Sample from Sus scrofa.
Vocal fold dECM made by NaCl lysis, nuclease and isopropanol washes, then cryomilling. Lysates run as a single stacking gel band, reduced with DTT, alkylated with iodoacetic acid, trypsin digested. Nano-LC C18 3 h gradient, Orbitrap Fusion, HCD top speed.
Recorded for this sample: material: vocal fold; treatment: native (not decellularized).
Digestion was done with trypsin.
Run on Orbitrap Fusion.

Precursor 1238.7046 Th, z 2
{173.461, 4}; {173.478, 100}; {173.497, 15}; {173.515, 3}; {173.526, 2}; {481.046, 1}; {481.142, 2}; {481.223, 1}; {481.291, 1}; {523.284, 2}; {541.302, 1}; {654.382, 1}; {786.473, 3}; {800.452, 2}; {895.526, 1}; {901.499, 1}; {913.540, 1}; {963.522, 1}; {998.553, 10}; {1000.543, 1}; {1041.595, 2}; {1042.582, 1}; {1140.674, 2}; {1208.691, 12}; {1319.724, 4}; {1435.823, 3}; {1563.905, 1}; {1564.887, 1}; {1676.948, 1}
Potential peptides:
- LQGLGHPPLHRLRSSSLPGVQAR	uncertain
- VTSASILQLQVQPLPNGQELLVK isolated at M+1	outside chance
Another sequence also explains some of the peaks.
Matched peaks, taking the likeliest candidate:
m/z 800.452: b8
m/z 895.526: b9-H2O
m/z 913.540: b9
m/z 1563.905: y14
m/z 1676.948: y15